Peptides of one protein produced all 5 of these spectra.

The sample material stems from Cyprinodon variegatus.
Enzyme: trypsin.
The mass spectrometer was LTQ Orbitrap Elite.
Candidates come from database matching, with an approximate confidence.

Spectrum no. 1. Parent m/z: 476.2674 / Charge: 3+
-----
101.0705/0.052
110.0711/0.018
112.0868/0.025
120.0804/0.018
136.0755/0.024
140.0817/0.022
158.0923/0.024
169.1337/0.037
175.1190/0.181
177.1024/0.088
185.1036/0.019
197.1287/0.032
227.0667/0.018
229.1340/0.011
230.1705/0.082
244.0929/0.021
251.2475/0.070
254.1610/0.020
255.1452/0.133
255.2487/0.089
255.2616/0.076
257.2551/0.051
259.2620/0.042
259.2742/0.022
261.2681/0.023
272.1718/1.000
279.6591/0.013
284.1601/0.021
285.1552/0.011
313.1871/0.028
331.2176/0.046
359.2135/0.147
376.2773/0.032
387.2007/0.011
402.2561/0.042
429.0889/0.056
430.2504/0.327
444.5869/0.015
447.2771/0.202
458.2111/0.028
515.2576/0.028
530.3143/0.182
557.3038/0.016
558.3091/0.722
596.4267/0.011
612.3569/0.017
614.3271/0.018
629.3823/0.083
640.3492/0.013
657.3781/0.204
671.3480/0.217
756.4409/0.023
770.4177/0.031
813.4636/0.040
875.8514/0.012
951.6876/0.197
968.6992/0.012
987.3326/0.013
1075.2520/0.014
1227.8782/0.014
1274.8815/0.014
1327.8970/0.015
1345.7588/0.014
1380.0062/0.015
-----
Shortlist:
  [+229.1629]-EAQVVGVQDPR [99%]
Assigned peaks:
| m/z | ion |
|---|---|
| 175.1190 | y1 |
| 272.1718 | y2 |
| 387.2007 | y3 |
| 515.2576 | y4 |
| 614.3271 | y5 |
| 671.3480 | y6 |
| 770.4177 | y7 |
| 359.2135 | b1 |
| 430.2504 | b2 |
| 558.3091 | b3 |
| 657.3781 | b4 |
| 756.4409 | b5 |
| 813.4636 | b6 |
| 158.0923 | y1-NH3 |
| 254.1610 | y2-H2O |
| 255.1452 | y2-NH3 |
| 640.3492 | b4-NH3 |
| 331.2176 | a1 |
| 402.2561 | a2 |
| 530.3143 | a3 |
| 629.3823 | a4 |
| 244.0929 | internal QD |
| 285.1552 | internal GVQ |
| 101.0705 | imm Q |
| 112.0868 | imm R-NH3 |
| 230.1705 | intact tag |

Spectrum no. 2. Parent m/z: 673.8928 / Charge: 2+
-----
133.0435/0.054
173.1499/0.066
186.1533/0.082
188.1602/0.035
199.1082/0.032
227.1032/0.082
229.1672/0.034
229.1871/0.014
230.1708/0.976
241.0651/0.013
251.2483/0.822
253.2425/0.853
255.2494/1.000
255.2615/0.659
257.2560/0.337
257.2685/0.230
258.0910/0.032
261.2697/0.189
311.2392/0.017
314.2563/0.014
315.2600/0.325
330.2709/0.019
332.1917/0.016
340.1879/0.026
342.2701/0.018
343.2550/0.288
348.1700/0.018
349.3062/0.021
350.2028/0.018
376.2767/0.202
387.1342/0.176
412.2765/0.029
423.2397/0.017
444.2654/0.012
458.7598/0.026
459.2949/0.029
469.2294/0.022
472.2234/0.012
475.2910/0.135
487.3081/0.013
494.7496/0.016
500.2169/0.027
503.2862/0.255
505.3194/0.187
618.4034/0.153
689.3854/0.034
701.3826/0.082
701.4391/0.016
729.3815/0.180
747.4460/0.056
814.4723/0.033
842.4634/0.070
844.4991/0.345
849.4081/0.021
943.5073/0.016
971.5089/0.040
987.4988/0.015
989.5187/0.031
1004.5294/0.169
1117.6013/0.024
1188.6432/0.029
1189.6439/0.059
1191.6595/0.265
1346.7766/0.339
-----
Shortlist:
  [+229.1629]-IC[+57.0215]PEIEK[+229.1629] [99%]
Assigned peaks:
| m/z | ion |
|---|---|
| 376.2767 | y1 |
| 505.3194 | y2 |
| 618.4034 | y3 |
| 747.4460 | y4 |
| 844.4991 | y5 |
| 1004.5294 | y6 |
| 343.2550 | b1 |
| 503.2862 | b2 |
| 729.3815 | b4 |
| 842.4634 | b5 |
| 971.5089 | b6 |
| 487.3081 | y2-H2O |
| 987.4988 | y6-NH3 |
| 315.2600 | a1 |
| 475.2910 | a2 |
| 701.3826 | a4 |
| 814.4723 | a5 |
| 943.5073 | a6 |
| 1346.7766 | precursor |
| 340.1879 | internal PEI |
| 387.1342 | internal C[+57.0215]PE |
| 469.2294 | internal PEIE |
| 500.2169 | internal C[+57.0215]PEI |
| 133.0435 | imm C(cam) |
| 230.1708 | intact tag |

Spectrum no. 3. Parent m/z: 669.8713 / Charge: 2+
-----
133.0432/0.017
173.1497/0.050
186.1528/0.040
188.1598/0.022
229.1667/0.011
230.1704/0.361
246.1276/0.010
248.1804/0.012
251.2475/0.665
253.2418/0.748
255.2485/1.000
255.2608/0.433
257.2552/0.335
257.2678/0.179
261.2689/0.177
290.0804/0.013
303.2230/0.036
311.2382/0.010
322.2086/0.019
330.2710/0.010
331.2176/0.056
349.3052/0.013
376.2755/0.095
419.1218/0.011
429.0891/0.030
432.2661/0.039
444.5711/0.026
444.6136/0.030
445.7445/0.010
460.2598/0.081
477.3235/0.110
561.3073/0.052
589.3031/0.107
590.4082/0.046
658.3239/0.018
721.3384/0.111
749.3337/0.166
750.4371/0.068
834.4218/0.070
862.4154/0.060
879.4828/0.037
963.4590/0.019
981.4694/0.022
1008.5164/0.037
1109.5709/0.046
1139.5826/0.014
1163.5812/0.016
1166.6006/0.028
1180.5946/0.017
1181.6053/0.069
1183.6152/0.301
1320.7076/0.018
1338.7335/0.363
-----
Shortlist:
  [+229.1629]-TEEC[+57.0215]ITK[+229.1629] [99%]
Assigned peaks:
| m/z | ion |
|---|---|
| 376.2755 | y1 |
| 477.3235 | y2 |
| 590.4082 | y3 |
| 750.4371 | y4 |
| 879.4828 | y5 |
| 1008.5164 | y6 |
| 331.2176 | b1 |
| 460.2598 | b2 |
| 589.3031 | b3 |
| 749.3337 | b4 |
| 862.4154 | b5 |
| 963.4590 | b6 |
| 303.2230 | a1 |
| 432.2661 | a2 |
| 561.3073 | a3 |
| 721.3384 | a4 |
| 834.4218 | a5 |
| 1338.7335 | precursor |
| 133.0432 | imm C(cam) |
| 230.1704 | intact tag |

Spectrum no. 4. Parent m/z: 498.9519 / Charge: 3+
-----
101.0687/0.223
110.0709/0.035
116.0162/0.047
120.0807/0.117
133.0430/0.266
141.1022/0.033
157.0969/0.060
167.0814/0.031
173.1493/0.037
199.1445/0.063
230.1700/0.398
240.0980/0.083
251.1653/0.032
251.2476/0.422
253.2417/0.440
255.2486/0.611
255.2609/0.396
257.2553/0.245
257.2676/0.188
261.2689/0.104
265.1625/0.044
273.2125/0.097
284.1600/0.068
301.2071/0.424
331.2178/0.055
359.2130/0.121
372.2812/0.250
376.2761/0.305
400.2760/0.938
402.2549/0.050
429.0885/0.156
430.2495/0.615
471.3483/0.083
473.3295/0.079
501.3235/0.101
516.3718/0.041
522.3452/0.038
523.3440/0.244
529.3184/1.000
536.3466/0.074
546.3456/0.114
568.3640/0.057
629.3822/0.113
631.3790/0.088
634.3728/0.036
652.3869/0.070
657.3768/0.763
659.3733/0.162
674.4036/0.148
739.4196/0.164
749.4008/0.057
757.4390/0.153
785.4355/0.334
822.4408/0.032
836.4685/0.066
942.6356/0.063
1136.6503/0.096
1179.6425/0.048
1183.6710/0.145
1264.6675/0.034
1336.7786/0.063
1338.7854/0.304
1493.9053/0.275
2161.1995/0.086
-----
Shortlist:
  [+229.1629]-AVVC[+57.0215]PSEFK[+229.1629] [99%]
Assigned peaks:
| m/z | ion |
|---|---|
| 376.2761 | y1 |
| 523.3440 | y2 |
| 652.3869 | y3 |
| 739.4196 | y4 |
| 836.4685 | y5 |
| 301.2071 | b1 |
| 400.2760 | b2 |
| 659.3733 | b4 |
| 634.3728 | y3-H2O |
| 273.2125 | a1 |
| 372.2812 | a2 |
| 471.3483 | a3 |
| 631.3790 | a4 |
| 120.0807 | imm F |
| 133.0430 | imm C(cam) |
| 230.1700 | intact tag |

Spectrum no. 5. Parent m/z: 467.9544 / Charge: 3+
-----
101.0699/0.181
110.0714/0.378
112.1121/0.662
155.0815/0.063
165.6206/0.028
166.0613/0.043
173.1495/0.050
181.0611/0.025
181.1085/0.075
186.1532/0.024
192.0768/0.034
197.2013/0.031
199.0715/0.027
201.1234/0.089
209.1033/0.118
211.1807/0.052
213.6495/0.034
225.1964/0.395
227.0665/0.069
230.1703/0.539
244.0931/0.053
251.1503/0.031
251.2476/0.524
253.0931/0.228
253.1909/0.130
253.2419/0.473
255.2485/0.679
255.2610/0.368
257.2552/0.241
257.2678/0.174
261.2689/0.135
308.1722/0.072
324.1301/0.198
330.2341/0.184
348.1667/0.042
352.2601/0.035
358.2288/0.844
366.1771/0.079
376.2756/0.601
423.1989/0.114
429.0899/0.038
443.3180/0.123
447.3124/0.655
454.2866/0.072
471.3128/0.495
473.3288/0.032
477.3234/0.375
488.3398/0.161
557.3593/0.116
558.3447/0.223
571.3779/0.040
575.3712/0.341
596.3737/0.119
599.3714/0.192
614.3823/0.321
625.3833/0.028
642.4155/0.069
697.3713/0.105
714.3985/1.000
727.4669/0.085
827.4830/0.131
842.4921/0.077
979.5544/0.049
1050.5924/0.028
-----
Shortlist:
  [+229.1629]-QLQDLQAK[+229.1629] [99%]
Assigned peaks:
| m/z | ion |
|---|---|
| 376.2756 | y1 |
| 447.3124 | y2 |
| 575.3712 | y3 |
| 358.2288 | b1 |
| 471.3128 | b2 |
| 599.3714 | b3 |
| 714.3985 | b4 |
| 827.4830 | b5 |
| 557.3593 | y3-H2O |
| 558.3447 | y3-NH3 |
| 454.2866 | b2-NH3 |
| 697.3713 | b4-NH3 |
| 330.2341 | a1 |
| 443.3180 | a2 |
| 571.3779 | a3 |
| 101.0699 | imm Q |
| 230.1703 | intact tag |

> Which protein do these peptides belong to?
Medium-chain acyl-CoA ligase ACSF2, mitochondrial (A0A3Q2E2I4).

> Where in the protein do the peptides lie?
AVVCPSEFK (172-180), ICPEIEK (191-197), QLQDLQAK (241-248), TEECITK (474-480), EAQVVGVQDPR (532-542).

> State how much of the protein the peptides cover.
7% coverage, from 42 of 609 residues.